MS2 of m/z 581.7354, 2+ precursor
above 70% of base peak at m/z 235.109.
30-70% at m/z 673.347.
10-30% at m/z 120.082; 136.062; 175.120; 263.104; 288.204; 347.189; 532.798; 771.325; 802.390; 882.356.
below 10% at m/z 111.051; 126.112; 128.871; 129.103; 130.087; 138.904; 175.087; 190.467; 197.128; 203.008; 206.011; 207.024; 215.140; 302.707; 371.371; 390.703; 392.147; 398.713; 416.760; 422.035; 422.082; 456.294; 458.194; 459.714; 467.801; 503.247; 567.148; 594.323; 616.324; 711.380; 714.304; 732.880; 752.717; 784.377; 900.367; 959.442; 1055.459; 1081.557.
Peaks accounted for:
mz,ion
120.082,immonium F
175.120,y1
235.109,a2
263.104,b2
288.204,y2
392.147,b3
456.294,y4-98
616.324,y5-98
673.347,y6-98
714.304,y5
771.325,y6
802.390,y7-98
882.356,y7-18
900.367,y7
Call: DFEGC(+57.02)S(+79.97)VLR, near certain, 99%
PTMs: carbamidomethylation on C5 and phosphorylation on S6
Elemental formula: C45H72N13O19PS
Calculated mass: 1161.4526 Da
Mass error: +3.2 ppm
Bonds covered: 5 of 8
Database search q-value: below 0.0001
Source protein: Tyrosine-protein phosphatase non-receptor type 23 (PTPN23, Q9H3S7)
Organism: Homo sapiens
Precursor neutral mass: 1161.456 Da
Order taken from the database: D1-F2, C5-V7

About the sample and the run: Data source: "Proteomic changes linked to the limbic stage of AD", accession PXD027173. Source species: Homo sapiens. Experimental condition: material: brain tissue, perirhinal cortex; clinical group: Alzheimer's disease (Braak stage III-IV); extract: Fe(III)-IMAC phosphopeptide enrichment. enzyme=trypsin. Which instrument and fragmentation? Q Exactive HF and HCD.